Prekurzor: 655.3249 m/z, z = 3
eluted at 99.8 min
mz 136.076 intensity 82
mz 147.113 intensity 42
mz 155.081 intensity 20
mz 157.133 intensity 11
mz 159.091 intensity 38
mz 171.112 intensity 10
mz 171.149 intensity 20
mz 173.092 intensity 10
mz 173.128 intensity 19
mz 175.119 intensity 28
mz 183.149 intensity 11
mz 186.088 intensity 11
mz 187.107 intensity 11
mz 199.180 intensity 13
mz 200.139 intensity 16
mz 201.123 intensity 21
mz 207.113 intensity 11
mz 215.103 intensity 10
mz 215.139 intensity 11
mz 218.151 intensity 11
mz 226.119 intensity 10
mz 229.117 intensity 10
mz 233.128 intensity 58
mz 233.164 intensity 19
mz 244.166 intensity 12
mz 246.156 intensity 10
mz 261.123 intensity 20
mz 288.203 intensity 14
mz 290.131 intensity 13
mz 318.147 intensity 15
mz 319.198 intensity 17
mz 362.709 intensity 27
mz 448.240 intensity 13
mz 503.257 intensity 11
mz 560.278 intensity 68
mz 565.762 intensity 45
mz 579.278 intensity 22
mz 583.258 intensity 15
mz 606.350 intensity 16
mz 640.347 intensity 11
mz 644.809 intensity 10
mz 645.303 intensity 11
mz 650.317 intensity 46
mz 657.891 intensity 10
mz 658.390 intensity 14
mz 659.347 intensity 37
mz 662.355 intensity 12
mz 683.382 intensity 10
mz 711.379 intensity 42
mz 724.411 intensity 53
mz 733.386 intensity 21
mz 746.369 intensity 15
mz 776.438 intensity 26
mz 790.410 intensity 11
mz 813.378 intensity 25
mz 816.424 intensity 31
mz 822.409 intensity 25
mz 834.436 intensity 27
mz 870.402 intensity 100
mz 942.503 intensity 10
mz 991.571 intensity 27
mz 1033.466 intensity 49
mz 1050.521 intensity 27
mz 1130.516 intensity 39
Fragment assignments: 147.113 [y1]; 218.151 [y2]; 319.198 [y3]; 448.240 [y4]; 579.278 [y5]; 650.317 [y6]; 813.378 [y7]; 870.402 [y8]; 1033.466 [y9]; 1130.516 [y10]; 565.762 [y10²⁺]; 229.117 [b2]; 662.355 [b6]; 733.386 [b7]; 834.436 [b8]; 200.139 [y2-H2O]; 816.424 [b8-H2O]; 201.123 [a2]; 155.081 [int. AT-H2O]; 173.092 [int. AT]; 233.128 [int. PY-CO]; 261.123 [int. PY]; 318.147 [int. PYG]; 136.076 [Imm-Y]
ID: LDKASFATPYGYAMETAK - good, 90%
Modified residues: none; Formula: C89H134N20O28S; Calculated mass: 1962.9397 Da; Precursor mass error: +6.7 ppm; Share of listed intensity explained: 50%; Bond coverage: 13 of 17; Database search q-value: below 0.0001; Protein match: Probable bifunctional dTTP/UTP pyrophosphatase/methyltransferase protein (ASMTL, O95671); Protein positions: 46-63; Organism: Homo sapiens

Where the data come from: Species listed for the study: Homo sapiens and Mus musculus. Proteolysis: trypsin. Instrument: Q Exactive.